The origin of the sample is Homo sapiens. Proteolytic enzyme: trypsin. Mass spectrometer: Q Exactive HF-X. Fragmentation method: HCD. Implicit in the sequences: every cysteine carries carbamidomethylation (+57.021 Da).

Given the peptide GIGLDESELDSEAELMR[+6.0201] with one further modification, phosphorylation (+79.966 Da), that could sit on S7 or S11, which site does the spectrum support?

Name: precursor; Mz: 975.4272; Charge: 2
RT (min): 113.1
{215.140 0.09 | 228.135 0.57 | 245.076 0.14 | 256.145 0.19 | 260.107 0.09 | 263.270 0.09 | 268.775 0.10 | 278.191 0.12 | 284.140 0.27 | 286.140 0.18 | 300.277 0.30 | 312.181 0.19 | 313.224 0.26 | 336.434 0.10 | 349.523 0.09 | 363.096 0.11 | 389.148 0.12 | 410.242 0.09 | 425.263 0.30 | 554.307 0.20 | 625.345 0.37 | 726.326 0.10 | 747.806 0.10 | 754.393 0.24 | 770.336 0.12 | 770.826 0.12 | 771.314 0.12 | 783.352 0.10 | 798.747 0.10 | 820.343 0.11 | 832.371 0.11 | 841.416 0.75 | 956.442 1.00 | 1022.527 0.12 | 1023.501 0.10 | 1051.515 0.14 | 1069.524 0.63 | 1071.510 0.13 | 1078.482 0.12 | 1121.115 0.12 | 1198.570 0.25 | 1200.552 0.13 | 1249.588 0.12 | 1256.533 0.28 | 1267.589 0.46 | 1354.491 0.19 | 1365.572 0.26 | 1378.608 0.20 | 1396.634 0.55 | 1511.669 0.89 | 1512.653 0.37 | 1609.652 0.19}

site: S7 | peptide: GIGLDES[+79.9663]ELDSEAELMR[+6.0201]. Localization to S7 is in line with y7 at 841.416, y8 at 956.442 and y9 at 1069.524; localization to S11 is not.

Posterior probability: 99%
Marked peaks:
m/z 228.135: b3
m/z 245.076: internal DE
m/z 286.140: internal GLD
m/z 312.181: y2
m/z 425.263: y3
m/z 554.307: y4
m/z 625.345: y5
m/z 747.806: y12^2+
m/z 754.393: y6
m/z 783.352: b8-H3PO4
m/z 841.416: y7
m/z 956.442: y8
m/z 1051.515: y9-H2O
m/z 1069.524: y9
m/z 1198.570: y10
m/z 1267.589: y11-H3PO4
m/z 1365.572: y11
m/z 1396.634: y12-H3PO4
m/z 1511.669: y13-H3PO4
m/z 1609.652: y13